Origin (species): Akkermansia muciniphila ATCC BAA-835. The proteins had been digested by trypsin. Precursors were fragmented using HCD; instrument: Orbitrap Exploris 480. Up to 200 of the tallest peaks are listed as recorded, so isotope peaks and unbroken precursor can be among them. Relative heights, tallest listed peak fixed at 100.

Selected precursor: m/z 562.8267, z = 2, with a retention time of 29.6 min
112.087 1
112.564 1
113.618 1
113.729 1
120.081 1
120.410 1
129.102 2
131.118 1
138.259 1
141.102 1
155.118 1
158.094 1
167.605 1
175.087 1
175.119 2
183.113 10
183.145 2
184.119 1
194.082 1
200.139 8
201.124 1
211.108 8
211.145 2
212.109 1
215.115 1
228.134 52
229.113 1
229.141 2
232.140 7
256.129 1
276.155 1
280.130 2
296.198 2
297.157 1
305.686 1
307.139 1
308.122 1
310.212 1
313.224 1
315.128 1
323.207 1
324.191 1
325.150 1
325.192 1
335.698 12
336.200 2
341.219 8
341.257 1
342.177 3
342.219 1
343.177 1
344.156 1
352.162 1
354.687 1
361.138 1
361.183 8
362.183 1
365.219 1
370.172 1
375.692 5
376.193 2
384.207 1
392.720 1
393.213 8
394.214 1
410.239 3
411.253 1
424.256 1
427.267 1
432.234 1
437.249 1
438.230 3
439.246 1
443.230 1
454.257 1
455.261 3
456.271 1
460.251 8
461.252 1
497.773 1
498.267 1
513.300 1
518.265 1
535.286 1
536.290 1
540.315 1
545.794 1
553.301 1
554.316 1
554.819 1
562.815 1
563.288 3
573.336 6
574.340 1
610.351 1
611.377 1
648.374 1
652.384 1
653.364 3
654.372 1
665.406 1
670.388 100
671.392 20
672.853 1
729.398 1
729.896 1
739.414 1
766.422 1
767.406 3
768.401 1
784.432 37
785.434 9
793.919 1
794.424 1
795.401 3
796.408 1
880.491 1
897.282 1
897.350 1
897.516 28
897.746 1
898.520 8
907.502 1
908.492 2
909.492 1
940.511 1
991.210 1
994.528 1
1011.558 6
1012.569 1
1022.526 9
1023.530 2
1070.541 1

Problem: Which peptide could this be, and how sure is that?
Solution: LNLNPLVEGR
Posterior probability: 0.99
Not ruled out: none

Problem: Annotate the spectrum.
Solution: y1+ 175.119 | y2+ 232.140 | y3+ 361.183 | y4+ 460.251 | y5+ 573.336 | y6+ 670.388 | y6++ 335.698 | y7+ 784.432 | y7++ 392.720 | y8+ 897.516 | y9+ 1011.558 | b2+ 228.134 | b3+ 341.219 | b4+ 455.261 | y1-NH3+ 158.094 | y2-NH3+ 215.115 | y3-NH3+ 344.156 | y4-NH3+ 443.230 | y6-H2O+ 652.384 | y6-NH3+ 653.364 | y7-H2O+ 766.422 | y7-NH3+ 767.406 | y7-NH3++ 384.207 | y8-NH3+ 880.491 | y9-NH3+ 994.528 | y9-NH3++ 497.773 | b2-NH3+ 211.108 | b3-H2O+ 323.207 | b3-NH3+ 324.191 | b4-H2O+ 437.249 | b5-NH3+ 535.286 | b6-NH3+ 648.374 | a2+ 200.139 | a3+ 313.224 | a4+ 427.267 | precursor-NH3++ 554.316 | PL internal 211.145 | PLV internal 310.212 | NLN internal 342.177 | NPLV internal 424.256 | Imm-R-NH3 112.087 | b2-NH3+ M+1 212.109 | y6++ M+1 336.200 | b3+ M+1 342.219 | NLN internal M+1 343.177 | y3+ M+1 362.183 | y4+ M+1 461.252 | b5-NH3+ M+1 536.290 | precursor-NH3++ M+1 554.819 | y5+ M+1 574.340 | y6-NH3+ M+1 654.372 | y6+ M+1 671.392 | y7+ M+1 785.434 | y8+ M+1 898.520 | y9+ M+1 1012.569

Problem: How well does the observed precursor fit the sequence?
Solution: Theory gives m/z 562.8248; the error is then +3.5 ppm.

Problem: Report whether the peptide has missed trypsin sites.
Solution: No missed cleavages.

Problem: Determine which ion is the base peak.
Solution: Identity of m/z 670.388: y6+ - the last 6 residues (PLVEGR), charge 1+.

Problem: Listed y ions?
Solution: y1, y2, y3, y4, y5, y6, y7, y8 and y9.